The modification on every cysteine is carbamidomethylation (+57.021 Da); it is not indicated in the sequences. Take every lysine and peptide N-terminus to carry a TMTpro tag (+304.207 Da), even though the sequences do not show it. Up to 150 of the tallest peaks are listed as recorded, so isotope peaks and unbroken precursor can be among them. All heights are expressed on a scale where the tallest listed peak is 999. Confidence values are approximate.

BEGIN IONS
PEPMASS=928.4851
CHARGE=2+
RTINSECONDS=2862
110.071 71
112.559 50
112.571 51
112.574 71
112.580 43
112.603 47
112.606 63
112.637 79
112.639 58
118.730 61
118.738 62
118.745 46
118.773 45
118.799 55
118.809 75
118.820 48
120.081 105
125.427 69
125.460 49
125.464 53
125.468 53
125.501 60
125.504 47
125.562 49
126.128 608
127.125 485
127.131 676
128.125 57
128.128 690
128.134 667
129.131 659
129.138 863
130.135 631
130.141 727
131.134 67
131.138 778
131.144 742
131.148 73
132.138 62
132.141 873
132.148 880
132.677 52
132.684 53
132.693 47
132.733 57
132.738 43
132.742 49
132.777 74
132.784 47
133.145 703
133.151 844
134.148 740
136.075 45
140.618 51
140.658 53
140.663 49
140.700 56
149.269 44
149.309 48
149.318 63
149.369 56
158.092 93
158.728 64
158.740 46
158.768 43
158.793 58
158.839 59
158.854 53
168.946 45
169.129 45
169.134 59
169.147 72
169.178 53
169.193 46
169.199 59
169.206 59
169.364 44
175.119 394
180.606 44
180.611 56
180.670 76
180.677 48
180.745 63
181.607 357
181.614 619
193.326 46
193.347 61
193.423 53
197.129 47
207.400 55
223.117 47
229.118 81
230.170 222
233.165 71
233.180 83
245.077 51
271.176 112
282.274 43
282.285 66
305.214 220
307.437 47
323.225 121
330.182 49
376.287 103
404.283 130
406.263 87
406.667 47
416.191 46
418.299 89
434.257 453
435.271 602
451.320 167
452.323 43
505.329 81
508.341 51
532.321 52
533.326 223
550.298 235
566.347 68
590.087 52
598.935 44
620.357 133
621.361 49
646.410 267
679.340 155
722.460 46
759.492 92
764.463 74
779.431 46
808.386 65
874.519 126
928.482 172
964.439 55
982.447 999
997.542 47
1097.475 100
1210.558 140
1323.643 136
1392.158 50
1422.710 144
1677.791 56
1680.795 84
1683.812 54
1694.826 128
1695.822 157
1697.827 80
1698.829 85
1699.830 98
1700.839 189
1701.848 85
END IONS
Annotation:
| m/z | ion |
|---|---|
| 120.081 | imm(F) |
| 126.128 | reporter ion |
| 127.125 | reporter ion |
| 127.131 | reporter ion |
| 128.125 | reporter ion |
| 128.128 | reporter ion |
| 128.134 | reporter ion |
| 129.131 | reporter ion |
| 129.138 | reporter ion |
| 130.135 | reporter ion |
| 130.141 | reporter ion |
| 131.134 | reporter ion |
| 131.138 | reporter ion |
| 131.144 | reporter ion |
| 131.148 | reporter ion |
| 132.138 | reporter ion |
| 132.141 | reporter ion |
| 132.148 | reporter ion |
| 133.145 | reporter ion |
| 133.151 | reporter ion |
| 134.148 | reporter ion |
| 158.092 | y1-17 |
| 175.119 | y1 |
| 229.118 | int LD |
| 245.077 | int ED |
| 271.176 | y2-17 |
| 305.214 | intact tag |
| 406.263 | a1 |
| 434.257 | b1 |
| 435.271 | y3 |
| 505.329 | a2 |
| 533.326 | b2 |
| 550.298 | y4 |
| 646.410 | b3 |
| 679.340 | y5 |
| 759.492 | b4 |
| 808.386 | y6 |
| 874.519 | b5 |
| 928.482 | prec^2 |
| 964.439 | y8-18 |
| 982.447 | y8 |
| 1097.475 | y9 |
| 1210.558 | y10 |
| 1323.643 | y11 |
| 1422.710 | y12 |
First choice: EVILDSSEEDFIR [99%]
Modified residues: only the fixed ones
Formula: C75[13C]7H131N17[15N]2O29
Intensity explained: 69%
Cleavages seen: 10 of 12
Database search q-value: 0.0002
Protein: 1-phosphatidylinositol 3-phosphate 5-kinase (PIKFYVE, Q9Y2I7)
Neutral mass: 1854.956 Da
Residues whose order the peaks leave open: F11-I12

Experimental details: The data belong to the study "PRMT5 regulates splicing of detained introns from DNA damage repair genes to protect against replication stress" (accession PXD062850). Sample from Homo sapiens. Sample details: material: Merkel cell carcinoma cells. The enzyme used for digestion was trypsin. Spectra from Orbitrap Eclipse, fragmentation method HCD.